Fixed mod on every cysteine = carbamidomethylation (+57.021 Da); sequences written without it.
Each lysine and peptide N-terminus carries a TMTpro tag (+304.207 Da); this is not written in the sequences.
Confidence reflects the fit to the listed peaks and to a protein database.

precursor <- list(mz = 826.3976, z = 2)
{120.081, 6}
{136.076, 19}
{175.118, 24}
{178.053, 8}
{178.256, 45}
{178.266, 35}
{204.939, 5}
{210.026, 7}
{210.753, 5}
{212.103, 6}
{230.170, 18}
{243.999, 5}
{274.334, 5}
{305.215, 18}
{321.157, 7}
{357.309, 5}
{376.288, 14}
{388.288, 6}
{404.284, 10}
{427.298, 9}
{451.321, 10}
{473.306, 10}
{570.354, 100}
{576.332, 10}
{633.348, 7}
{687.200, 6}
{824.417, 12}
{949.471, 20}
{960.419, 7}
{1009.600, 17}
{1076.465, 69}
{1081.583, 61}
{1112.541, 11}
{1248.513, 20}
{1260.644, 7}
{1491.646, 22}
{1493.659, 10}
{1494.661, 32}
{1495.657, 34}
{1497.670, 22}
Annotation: {"175.118": "y(1)", "1076.465": "y(9)", "1248.513": "y(11)", "404.284": "b(1)", "576.332": "b(3)", "633.348": "b(4)", "949.471": "b(7)", "1112.541": "b(8)", "321.157": "y(2)-NH3", "376.288": "a(1)", "136.076": "immonium Y", "305.215": "intact tag"}
ID: VGDGMNAYMAYR - confident
Mods: only the fixed ones | Matched intensity: 31% | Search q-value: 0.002 | Protein's organism: Mus musculus | Residues whose order the peaks leave open: G2-D3, M5-A7, M9-Y11

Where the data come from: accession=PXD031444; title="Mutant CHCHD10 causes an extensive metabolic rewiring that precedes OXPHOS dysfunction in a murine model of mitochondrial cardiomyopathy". Sample origin: Mus musculus. Sample details: material: heart. Proteolysis was carried out with trypsin. Recorded with HCD fragmentation (instrument: Orbitrap Fusion Lumos).